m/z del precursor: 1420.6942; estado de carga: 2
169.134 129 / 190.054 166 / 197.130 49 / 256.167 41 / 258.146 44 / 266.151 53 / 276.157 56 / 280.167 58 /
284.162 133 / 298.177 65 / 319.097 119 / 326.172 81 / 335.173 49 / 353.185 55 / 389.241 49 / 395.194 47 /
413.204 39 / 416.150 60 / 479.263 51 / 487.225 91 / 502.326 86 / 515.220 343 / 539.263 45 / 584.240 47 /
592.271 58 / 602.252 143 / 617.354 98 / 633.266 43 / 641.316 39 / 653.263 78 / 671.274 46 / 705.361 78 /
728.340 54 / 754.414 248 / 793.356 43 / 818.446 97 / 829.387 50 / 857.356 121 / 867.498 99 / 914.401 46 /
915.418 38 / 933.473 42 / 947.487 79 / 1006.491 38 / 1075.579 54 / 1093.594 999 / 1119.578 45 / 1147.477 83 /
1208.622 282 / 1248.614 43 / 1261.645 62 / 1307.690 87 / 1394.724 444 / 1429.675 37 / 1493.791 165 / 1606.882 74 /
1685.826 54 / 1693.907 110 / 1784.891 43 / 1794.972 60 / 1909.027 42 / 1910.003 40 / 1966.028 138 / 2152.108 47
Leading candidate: [Acetyl]-M[Oxidation]EPVSSWGNTSLVSVDPEIHDLIEK
How sure: 99%
Formula: C124H194N30O44S; Calculated monoisotopic mass: 2839.3586 Da; Share of listed intensity explained: 79%; Bond coverage: 21 of 24; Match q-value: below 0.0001; Precursor neutral mass: 2839.374 Da; Order not shown by the fragments: G8-N9, P17-E18, E24-K25
Peaks accounted for: 276.157 (y2), 389.241 (y3), 502.326 (y4), 617.354 (y5), 754.414 (y6), 867.498 (y7), 1093.594 (y9), 1208.622 (y10), 1307.690 (y11), 1394.724 (y12), 1493.791 (y13), 1606.882 (y14), 1693.907 (y15), 1794.972 (y16), 1966.028 (y18), 2152.108 (y19), 1261.645 (y23^2), 190.054 (b1), 319.097 (b2), 416.150 (b3), 515.220 (b4), 602.252 (b5), 1147.477 (b10), 258.146 (y2-H2O), 1075.579 (y9-H2O), 584.240 (b5-H2O), 671.274 (b6-H2O), 857.356 (b7-H2O), 487.225 (a4), 169.134 (internal-PV-CO), 197.130 (internal-PV), 266.151 (internal-PVS-H2O), 284.162 (internal-PVS), 326.172 (internal-EPV), 413.204 (internal-EPVS), 479.263 (internal-IHDL), 592.271 (internal-PEIHD), 705.361 (internal-PEIHDL)

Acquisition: This one is from Arabidopsis thaliana. Recorded for this sample: strain: Col-0; genotype: wild type; material: seedlings (cotyledons); treatment: lincomycin; time: 6 days after sowing; extract: soluble protein fraction. Digestion enzyme: trypsin. The instrument in this experiment was Q Exactive.